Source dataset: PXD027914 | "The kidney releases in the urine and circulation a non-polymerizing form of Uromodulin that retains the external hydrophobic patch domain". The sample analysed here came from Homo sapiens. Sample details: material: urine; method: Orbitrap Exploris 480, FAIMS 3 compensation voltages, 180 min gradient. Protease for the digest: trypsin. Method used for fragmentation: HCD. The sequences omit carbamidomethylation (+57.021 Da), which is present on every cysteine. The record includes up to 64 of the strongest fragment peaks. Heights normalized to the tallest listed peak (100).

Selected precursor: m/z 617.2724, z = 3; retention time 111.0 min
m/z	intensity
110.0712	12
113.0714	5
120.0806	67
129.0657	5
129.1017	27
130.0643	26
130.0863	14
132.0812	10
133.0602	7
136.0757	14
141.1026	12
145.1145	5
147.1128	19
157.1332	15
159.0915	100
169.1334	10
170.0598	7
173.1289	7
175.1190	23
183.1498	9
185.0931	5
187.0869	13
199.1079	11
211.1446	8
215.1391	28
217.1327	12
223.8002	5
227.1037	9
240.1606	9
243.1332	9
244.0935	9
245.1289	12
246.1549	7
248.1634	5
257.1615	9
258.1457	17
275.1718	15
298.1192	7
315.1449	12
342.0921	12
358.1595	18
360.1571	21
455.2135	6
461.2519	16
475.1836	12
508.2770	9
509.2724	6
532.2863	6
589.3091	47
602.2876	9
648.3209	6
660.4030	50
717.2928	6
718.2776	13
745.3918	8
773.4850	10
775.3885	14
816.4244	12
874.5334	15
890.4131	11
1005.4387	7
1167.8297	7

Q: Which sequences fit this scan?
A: IEDPFDQDDWGAWQK
Conf.: very strong, 99%
Other contenders: none in contention

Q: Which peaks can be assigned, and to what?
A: {"imm. F": 120.0806, "internal GA": 129.0657, "y1-H2O": 129.1017, "y1-NH3": 130.0863, "y1": 147.1128, "imm. W": 159.0915, "a2": 215.1391, "internal PF-CO": 217.1327, "b2": 243.1332, "internal DQ": 244.0935, "internal PF": 245.1289, "y2-H2O": 257.1615, "y2-NH3": 258.1457, "y2": 275.1718, "internal WQ": 315.1449, "b3": 358.1595, "internal DPF": 360.1571, "b4": 455.2135, "y3": 461.2519, "internal DPFD": 475.1836, "y4": 532.2863, "y5": 589.3091, "b5": 602.2876, "y6": 775.3885, "y7": 890.4131, "y8": 1005.4387}

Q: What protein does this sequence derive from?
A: Alpha-enolase (ENO1, P06733), residues 292 to 306.